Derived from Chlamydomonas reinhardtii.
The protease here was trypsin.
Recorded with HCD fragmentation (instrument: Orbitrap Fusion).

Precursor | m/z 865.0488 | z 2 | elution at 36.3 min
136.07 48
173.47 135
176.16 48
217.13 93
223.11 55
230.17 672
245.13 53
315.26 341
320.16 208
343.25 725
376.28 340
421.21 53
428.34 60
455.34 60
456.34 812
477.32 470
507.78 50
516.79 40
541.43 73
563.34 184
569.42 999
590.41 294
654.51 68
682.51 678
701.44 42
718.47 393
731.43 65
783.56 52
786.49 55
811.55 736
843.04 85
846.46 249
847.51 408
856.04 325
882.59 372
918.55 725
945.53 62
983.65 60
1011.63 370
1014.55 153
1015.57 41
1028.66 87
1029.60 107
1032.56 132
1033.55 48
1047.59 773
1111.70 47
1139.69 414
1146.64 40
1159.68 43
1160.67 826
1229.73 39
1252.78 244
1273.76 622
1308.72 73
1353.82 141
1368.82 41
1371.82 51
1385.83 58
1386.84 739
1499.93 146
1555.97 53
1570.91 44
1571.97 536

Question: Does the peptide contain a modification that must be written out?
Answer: Yep: a TMT 6/10/11-plex tag on the N-terminus and a TMT 6/10/11-plex tag on K11.

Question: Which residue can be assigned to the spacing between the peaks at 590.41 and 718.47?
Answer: Difference 128.06, in line with glutamine (Q) (residue mass 128.06).

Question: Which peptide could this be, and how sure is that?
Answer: [+229.1629]-ILLLEAEQLTK[+229.1629]
Conf.: 0.99

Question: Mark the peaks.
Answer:
230.17 intact tag
315.26 a_1
343.25 b_1
376.28 y_1
428.34 a_2
456.34 b_2
477.32 y_2
541.43 a_3
569.42 b_3
590.41 y_3
654.51 a_4
682.51 b_4
701.44 y_4-NH3
718.47 y_4
783.56 a_5
811.55 b_5
847.51 y_5
856.04 precursor-H2O 2+
882.59 b_6
918.55 y_6
1011.63 b_7
1047.59 y_7
1111.70 a_8
1139.69 b_8
1160.67 y_8
1252.78 b_9
1273.76 y_9
1353.82 b_10
1368.82 y_10-H2O
1386.84 y_10

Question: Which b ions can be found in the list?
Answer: b1, b2, b3, b4, b5, b6, b7, b8, b9 and b10.

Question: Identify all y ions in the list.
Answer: y1, y2, y3, y4, y5, y6, y7, y8, y9 and y10.